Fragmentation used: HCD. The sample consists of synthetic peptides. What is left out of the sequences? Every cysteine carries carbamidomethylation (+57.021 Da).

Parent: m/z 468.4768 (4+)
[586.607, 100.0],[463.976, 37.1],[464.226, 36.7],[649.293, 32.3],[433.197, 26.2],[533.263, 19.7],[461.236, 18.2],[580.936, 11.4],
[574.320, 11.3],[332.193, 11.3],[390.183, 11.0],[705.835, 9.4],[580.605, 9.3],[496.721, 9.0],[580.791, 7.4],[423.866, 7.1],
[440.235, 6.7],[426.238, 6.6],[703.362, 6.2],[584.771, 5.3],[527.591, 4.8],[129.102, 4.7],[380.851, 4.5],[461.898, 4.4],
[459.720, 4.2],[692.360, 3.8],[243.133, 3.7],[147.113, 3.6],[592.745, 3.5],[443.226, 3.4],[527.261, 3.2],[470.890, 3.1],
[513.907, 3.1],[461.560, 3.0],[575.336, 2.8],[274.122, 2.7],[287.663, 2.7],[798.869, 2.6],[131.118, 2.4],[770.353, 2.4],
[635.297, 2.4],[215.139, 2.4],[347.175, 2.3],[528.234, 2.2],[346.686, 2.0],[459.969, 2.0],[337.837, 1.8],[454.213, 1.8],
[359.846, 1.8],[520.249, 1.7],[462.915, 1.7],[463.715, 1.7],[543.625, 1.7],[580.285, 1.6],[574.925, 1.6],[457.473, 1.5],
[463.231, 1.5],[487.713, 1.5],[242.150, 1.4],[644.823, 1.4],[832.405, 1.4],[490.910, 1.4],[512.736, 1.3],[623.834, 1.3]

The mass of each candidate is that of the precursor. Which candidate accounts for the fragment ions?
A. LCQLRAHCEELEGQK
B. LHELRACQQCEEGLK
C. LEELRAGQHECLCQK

Answer: A
How many b and y ions does each candidate match? 22 for A, 2 for B and 5 for C.

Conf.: 99%
Assigned peaks: y(1)-H2O = 129.102 | y(1) = 147.113 | internal-EL-CO = 215.139 | internal-QL = 242.150 | internal-EL = 243.133 | b(2) = 274.122 | y(5)++ = 287.663 | y(3) = 332.193 | b(9)+++ = 390.183 | b(10)+++ = 433.197 | b(7)++ = 440.235 | y(4)-H2O = 443.226 | y(4) = 461.236 | precursor-H2O++++ = 463.976 | precursor-NH3++++ = 464.226 | b(11)+++ = 470.890 | y(8)-H2O++ = 487.713 | y(8)++ = 496.721 | b(12)+++ = 513.907 | b(8)++ = 520.249 | y(13)+++ = 533.263 | y(5) = 574.320 | b(9)++ = 584.771 | y(14)+++ = 586.607 | b(10)++ = 649.293 | y(6) = 703.362 | b(11)++ = 705.835 | b(12)++ = 770.353 | b(13)++ = 798.869 | y(7) = 832.405